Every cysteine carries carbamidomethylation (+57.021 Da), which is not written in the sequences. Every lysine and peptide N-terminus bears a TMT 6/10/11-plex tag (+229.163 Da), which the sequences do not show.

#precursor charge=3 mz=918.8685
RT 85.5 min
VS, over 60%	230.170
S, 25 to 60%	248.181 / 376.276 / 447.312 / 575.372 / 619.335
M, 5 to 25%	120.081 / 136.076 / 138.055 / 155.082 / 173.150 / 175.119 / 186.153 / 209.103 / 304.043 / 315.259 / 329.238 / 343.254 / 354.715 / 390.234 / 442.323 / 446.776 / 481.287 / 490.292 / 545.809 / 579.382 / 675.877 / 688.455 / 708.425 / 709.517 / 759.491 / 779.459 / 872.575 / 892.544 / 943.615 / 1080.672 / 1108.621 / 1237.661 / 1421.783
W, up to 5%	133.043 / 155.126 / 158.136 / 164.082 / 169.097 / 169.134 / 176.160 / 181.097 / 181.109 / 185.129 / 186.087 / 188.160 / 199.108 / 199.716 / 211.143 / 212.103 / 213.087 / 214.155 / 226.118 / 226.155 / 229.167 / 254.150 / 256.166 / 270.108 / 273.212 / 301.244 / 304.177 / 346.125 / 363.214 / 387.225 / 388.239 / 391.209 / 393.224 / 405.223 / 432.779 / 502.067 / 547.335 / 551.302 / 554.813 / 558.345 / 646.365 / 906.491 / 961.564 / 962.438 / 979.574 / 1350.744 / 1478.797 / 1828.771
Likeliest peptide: LVHEALSEELAGPVHALAIQAK
Match confidence: 0.99
Mass error: -0.3 ppm
Bond coverage: 20 of 21
Organism: Mus musculus
Neutral mass: 2753.584 Da
Residues the ladder does not order: P13-V14
Annotated peaks:
int. GP	155.082
int. HA-CO	181.109
int. AL	185.129
int. HA	209.103
int. AGP	226.118
cleaved tag	230.170
int. GPV	254.150
int. ALA	256.166
a1	315.259
b1	343.254
int. SEE	346.125
b4²⁺	354.715
y1	376.276
b5²⁺	390.234
int. GPVH	391.209
int. HALA	393.224
int. PVHA	405.223
b2	442.323
b6²⁺	446.776
y2	447.312
b7-H2O²⁺	481.287
b7²⁺	490.292
b8-H2O²⁺	545.809
b8²⁺	554.813
y3-NH3	558.345
y3	575.372
b3	579.382
b9²⁺	619.335
b10²⁺	675.877
y4	688.455
b4	708.425
y5	759.491
b5	779.459
y6	872.575
b6	892.544
b15²⁺	906.491
y7	943.615
b7-H2O	961.564
b7	979.574
y8	1080.672
b8	1108.621
b9	1237.661
b10	1350.744
b11	1421.783
b12	1478.797

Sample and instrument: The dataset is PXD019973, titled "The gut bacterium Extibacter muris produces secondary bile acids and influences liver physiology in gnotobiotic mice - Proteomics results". Sampled organism(s): Mus musculus. Conditions of this sample: material: liver. Proteins were subjected to digestion with trypsin. Mass spectrometer: Q Exactive HF.